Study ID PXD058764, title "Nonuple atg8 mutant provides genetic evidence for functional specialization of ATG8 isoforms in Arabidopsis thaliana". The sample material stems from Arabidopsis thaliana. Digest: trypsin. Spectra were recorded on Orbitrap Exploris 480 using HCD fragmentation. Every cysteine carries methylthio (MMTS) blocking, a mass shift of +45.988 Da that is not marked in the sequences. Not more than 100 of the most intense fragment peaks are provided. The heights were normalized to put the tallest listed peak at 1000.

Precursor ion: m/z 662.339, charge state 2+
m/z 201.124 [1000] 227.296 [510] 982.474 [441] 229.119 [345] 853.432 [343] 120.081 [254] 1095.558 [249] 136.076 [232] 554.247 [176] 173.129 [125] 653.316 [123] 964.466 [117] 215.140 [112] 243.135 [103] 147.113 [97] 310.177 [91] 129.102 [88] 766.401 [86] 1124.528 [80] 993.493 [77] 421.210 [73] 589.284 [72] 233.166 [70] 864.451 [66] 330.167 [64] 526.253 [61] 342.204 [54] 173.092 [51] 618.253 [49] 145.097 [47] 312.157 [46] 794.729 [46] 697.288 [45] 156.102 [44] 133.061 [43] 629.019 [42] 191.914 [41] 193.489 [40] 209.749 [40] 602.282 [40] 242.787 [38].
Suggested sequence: DIIESLVDEYK
ID confidence: 99%
Not ruled out: none
Matched intensity: 67%; Cleavages seen: 8 of 10; Neutral mass: 1322.663 Da
Fragment matches: 129.102 (y1-H2O), 136.076 (imm. Y), 147.113 (y1), 201.124 (a2), 215.140 (internal-IE-CO), 229.119 (b2), 243.135 (internal-IE), 310.177 (y2), 312.157 (internal-IES-H2O), 330.167 (internal-IES), 342.204 (b3), 421.210 (y3-H2O), 554.247 (y4), 653.316 (y5), 766.401 (y6), 853.432 (y7), 964.466 (y8-H2O), 982.474 (y8), 1095.558 (y9)